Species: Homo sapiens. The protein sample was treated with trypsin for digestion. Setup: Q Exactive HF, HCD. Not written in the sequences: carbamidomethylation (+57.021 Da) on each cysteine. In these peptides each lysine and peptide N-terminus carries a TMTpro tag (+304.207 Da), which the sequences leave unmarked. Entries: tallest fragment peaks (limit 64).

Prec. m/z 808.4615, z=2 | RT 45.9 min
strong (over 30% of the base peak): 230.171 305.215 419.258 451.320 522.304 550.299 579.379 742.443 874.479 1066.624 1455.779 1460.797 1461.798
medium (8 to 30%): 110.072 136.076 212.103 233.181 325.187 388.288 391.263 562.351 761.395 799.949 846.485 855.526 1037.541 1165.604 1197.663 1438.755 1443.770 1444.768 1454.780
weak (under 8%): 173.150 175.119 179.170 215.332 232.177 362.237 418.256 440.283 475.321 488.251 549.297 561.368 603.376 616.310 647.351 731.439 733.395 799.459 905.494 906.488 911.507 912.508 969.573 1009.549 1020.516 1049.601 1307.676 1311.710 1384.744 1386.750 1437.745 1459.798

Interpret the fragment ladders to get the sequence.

The 2+ precursor ion, m/z 808.4615, has neutral mass 1614.908 Da.

Starting from water plus a proton (19.018), the y series reads from the C-terminus:
y1 451.320: +432.302 = K(+304.21)
y2 579.379: +128.059 = Q
y3 742.443: +163.064 = Y
y4 855.526: +113.083 = L/I
y5 969.573: +114.047 = N
y6 1066.624: +97.051 = P
y7 1197.663: +131.039 = M
The gap from the last y ion to the whole peptide (MH+) is 418.25, which corresponds to N with the terminal +304.21

b ions in order from the N-terminus, measured from a proton (1.007):
b1 419.258: +418.251 = N with the terminal +304.21
b2 550.299: +131.041 = M
b3 647.351: +97.052 = P
b4 761.395: +114.044 = N
b5 874.479: +113.084 = L/I
b6 1037.541: +163.062 = Y
b7 1165.604: +128.063 = Q
Subtracting water and the last b ion from MH+: 432.30 = K(+304.21)

The matched peptide is NMPNLYQK, calculated mass 1614.905 Da. The mass differences alone cannot distinguish L from I.

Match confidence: very high
Fragment matches: 419.258: b1, 550.299: b2, 1066.624: y6, 451.320: y1, 742.443: y3, 522.304: a2, 579.379: y2, 874.479: b5, 305.215: tag ion, 761.395: b4, 1037.541: b6, 855.526: y4, 1165.604: b7, 799.949: precursor-NH3²⁺, 136.076: imm Y, 846.485: a5, 1197.663: y7, 391.263: a1, 325.187: int(PNL), 562.351: y2-NH3, 212.103: int(PN), 1009.549: a6, 1049.601: y6-NH3, 969.573: y5, 561.368: y2-H2O, 733.395: a4, 488.251: int(PNLY), 616.310: int(PNLYQ), 1020.516: b6-NH3, 647.351: b3, 799.459: precursor-H2O²⁺